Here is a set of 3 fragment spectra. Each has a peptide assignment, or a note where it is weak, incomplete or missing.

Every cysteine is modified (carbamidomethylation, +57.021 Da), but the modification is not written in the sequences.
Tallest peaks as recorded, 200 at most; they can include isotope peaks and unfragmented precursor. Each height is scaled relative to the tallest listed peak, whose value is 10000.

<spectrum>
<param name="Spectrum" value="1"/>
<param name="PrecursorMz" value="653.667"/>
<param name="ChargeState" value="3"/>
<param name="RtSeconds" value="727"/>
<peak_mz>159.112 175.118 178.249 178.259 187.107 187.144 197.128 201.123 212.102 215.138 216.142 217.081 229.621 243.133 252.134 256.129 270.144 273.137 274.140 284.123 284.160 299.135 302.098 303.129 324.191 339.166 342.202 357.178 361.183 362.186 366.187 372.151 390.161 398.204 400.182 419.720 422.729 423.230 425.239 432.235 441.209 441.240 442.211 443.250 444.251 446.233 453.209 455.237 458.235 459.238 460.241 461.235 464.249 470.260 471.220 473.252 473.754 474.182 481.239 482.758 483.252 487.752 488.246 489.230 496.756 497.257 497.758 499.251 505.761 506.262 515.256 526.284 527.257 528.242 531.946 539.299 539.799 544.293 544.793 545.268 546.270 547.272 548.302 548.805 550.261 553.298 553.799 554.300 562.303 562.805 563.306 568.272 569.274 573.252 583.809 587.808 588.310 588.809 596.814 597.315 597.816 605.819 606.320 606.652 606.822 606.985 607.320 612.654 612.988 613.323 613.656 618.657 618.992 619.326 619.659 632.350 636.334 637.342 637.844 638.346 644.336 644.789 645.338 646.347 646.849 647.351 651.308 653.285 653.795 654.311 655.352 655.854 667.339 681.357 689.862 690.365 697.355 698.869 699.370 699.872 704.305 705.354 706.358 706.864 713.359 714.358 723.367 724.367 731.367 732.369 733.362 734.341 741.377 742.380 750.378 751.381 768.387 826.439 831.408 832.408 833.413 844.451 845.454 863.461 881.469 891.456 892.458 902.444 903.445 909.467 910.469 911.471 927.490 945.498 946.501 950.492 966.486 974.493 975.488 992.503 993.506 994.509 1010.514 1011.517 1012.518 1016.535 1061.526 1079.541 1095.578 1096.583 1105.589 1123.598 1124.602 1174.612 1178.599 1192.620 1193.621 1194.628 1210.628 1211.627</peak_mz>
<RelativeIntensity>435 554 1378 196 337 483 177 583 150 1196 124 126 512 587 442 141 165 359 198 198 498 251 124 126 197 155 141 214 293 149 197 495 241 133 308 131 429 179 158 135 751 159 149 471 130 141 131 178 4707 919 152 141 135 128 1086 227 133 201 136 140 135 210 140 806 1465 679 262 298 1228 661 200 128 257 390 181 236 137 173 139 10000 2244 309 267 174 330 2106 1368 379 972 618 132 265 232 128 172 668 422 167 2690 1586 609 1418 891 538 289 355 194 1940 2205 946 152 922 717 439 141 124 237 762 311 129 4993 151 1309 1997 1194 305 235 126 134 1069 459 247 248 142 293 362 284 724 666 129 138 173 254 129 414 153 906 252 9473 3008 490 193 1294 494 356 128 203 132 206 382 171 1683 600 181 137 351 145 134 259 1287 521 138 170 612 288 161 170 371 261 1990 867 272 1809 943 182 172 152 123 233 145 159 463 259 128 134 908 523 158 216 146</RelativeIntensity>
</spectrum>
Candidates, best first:
1) GEIVMTQSPATLSVSPGER | 99%
Calculated monoisotopic mass: 1957.9779 Da
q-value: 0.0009
Specificity: one end was not made by the enzyme
Identified fragments: 545.268 -> y5; 731.367 -> y7; 644.336 -> y6; 458.235 -> y4; 732.369 -> y7 M+1; 546.270 -> y5 M+1; 844.451 -> y8; 645.338 -> y6 M+1; 215.138 -> internal TL; 459.238 -> y4 M+1; 441.209 -> y4-NH3; 945.498 -> y9; 845.454 -> y8 M+1; 243.133 -> internal EI; 201.123 -> internal LS; 175.118 -> y1; 229.621 -> y4²⁺; 284.160 -> internal VSP; 187.144 -> internal TL-CO; 252.134 -> internal PAT-H2O; 159.112 -> internal SV-CO; 422.729 -> y8²⁺; 713.359 -> y7-H2O; 528.242 -> y5-NH3; 273.137 -> y5²⁺; 187.107 -> internal SV; 547.272 -> y5 M+2; 361.183 -> y3; 946.501 -> y9 M+1; 527.257 -> y5-H2O; 706.358 -> y14-H2O²⁺; 1095.578 -> y11-H2O; 473.252 -> y9²⁺; 357.178 -> y7-H2O²⁺; 274.140 -> internal SVS; 284.123 -> internal PGE; 324.191 -> internal EIV-H2O; 366.187 -> y7²⁺; 423.230 -> y8²⁺ M+1; 197.128 -> internal TL-H2O; 1016.535 -> y10; 927.490 -> y9-H2O; 270.144 -> internal PAT; 714.358 -> y7-H2O M+1; 460.241 -> y4 M+2; 362.186 -> y3 M+1; 442.211 -> y4-NH3 M+1; 1096.583 -> y11-H2O M+1; 342.202 -> internal EIV; 256.129 -> internal SPA; 464.249 -> y9-H2O²⁺; 473.754 -> y9²⁺ M+1; 826.439 -> y8-H2O; 706.864 -> y14-H2O²⁺ M+1; 470.260 -> internal PATLS; 216.142 -> internal TL M+1

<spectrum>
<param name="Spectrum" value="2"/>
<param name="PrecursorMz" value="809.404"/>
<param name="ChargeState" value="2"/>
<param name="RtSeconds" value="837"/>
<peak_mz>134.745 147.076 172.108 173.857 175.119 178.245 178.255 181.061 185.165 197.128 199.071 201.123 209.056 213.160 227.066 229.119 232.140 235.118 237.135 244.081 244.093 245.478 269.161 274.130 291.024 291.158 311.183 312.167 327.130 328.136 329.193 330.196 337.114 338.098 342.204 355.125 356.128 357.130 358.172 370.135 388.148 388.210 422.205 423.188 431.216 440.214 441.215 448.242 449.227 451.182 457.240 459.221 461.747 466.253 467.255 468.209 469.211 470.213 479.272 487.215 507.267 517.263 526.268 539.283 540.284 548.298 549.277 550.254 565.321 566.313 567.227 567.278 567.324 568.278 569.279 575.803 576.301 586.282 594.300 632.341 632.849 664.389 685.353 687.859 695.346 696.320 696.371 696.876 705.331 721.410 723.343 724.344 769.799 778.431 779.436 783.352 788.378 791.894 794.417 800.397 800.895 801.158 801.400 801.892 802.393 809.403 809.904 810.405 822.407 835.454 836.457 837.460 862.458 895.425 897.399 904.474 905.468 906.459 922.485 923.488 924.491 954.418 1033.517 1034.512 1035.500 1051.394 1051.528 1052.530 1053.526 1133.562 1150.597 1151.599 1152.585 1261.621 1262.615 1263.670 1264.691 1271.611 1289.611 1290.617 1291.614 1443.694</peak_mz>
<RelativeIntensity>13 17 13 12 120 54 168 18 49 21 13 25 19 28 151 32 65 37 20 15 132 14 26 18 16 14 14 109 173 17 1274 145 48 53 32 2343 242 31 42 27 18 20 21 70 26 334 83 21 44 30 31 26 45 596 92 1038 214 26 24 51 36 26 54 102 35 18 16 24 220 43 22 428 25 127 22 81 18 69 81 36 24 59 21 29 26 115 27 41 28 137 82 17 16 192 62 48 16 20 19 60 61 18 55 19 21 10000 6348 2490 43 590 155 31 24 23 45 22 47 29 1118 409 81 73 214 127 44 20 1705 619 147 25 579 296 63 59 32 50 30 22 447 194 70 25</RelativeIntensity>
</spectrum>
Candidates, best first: unassigned

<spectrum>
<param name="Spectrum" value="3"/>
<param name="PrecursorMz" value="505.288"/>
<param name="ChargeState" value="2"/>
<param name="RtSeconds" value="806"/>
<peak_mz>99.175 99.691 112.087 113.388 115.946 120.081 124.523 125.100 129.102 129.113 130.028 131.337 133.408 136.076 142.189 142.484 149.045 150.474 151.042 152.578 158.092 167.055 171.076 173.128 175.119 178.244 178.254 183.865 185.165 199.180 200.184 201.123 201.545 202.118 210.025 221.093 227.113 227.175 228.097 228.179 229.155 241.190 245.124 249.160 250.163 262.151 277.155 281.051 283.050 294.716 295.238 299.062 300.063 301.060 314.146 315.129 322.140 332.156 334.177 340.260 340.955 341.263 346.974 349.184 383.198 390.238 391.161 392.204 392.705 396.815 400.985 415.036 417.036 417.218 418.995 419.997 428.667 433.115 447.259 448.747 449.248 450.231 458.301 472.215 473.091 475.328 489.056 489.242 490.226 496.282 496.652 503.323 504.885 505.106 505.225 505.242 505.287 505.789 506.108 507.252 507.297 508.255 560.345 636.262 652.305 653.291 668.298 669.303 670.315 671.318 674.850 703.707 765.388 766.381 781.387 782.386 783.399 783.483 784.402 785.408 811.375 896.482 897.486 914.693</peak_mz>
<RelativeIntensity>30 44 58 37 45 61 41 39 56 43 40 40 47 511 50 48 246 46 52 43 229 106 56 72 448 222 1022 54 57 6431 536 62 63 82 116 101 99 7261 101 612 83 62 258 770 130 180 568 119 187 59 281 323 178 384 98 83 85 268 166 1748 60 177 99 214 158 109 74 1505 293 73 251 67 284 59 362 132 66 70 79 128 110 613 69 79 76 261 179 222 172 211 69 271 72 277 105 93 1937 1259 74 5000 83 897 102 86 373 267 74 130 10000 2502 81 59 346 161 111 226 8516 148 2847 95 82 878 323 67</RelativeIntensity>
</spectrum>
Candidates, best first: none found

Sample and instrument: Species sampled: Homo sapiens. Protein cleavage by trypsin. Precursors were fragmented using HCD; instrument: Orbitrap Fusion Lumos.